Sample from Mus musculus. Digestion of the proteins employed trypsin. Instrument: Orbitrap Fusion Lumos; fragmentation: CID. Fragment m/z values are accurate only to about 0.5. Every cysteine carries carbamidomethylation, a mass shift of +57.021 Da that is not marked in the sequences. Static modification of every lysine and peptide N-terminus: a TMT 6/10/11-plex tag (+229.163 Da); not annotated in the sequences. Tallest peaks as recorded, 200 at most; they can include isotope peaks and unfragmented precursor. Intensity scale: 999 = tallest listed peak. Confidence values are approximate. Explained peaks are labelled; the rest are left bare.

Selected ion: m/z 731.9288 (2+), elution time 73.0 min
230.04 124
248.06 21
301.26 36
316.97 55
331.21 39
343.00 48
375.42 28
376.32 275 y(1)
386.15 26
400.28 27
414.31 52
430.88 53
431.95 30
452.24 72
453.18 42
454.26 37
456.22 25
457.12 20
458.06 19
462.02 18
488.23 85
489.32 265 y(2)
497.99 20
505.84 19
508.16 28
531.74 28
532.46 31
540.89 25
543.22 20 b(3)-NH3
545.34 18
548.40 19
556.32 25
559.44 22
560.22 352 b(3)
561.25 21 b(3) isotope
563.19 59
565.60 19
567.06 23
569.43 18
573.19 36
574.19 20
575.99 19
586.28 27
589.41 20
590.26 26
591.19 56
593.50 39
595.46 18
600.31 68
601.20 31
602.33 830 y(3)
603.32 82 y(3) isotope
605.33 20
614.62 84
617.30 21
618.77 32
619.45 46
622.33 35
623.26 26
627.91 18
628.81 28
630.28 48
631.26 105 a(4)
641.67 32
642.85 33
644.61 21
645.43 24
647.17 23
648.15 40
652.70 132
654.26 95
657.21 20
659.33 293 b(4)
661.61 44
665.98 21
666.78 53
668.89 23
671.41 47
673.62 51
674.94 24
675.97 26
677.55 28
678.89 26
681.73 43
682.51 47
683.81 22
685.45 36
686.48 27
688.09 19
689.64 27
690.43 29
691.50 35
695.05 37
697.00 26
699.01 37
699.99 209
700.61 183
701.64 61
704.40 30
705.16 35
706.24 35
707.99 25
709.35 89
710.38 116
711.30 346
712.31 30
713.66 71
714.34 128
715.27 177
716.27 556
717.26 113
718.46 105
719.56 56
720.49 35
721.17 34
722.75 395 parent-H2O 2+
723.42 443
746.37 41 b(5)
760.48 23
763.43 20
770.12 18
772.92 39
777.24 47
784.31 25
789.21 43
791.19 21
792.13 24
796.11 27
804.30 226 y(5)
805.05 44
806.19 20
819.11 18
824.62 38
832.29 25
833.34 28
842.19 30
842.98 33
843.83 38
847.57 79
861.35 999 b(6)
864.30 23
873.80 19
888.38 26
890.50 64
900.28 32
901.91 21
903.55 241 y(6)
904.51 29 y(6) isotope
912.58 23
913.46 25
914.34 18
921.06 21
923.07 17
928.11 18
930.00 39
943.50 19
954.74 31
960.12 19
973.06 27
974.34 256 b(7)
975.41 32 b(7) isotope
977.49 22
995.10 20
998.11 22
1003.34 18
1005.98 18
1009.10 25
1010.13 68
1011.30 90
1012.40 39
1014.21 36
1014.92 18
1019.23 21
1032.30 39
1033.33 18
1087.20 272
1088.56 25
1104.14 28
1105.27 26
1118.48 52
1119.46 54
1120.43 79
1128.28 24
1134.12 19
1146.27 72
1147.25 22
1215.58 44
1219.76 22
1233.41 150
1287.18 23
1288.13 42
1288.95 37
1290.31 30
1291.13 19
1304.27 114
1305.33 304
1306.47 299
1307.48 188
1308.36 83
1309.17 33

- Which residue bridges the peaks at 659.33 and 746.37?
  The spacing comes out at 87.04. That corresponds to serine (S), residue mass 87.03.

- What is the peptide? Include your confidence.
  SNEVSDILK (confidence 99%)

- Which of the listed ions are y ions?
  y1, y2, y3, y5 and y6.

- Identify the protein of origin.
  Caspase-1 (Casp1, P29452), residues 248 to 256.